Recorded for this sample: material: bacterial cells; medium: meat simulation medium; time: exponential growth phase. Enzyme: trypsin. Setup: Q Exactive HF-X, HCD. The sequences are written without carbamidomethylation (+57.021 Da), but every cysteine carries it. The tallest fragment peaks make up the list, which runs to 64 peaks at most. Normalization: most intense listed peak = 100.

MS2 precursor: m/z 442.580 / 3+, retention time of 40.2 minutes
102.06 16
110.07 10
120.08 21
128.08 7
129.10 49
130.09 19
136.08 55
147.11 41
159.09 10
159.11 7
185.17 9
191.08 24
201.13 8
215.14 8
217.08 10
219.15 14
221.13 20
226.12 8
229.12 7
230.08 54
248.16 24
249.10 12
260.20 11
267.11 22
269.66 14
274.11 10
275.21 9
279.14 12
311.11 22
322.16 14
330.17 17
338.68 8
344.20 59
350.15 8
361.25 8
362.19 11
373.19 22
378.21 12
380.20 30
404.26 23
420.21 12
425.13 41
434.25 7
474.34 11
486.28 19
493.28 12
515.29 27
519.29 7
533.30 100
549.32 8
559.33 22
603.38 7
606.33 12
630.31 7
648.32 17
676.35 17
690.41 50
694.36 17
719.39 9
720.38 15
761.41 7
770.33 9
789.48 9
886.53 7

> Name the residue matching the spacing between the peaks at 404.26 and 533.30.
The peaks are 129.04 apart, matching glutamate (E) with residue mass 129.04.

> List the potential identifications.
EHIINSVEGSLK 0.99

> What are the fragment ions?
102.06 a1
110.07 H immonium
129.10 y1-H2O
130.09 y1-NH3
147.11 y1
249.10 b2-H2O
260.20 y2
267.11 b2
274.11 int. EGS
338.68 b6-H2O^2
362.19 b3-H2O
380.20 b3
404.26 y4
493.28 b4
515.29 y5-H2O
533.30 y5
676.35 b6-H2O
694.36 b6

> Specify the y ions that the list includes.
y1, y2, y4 and y5.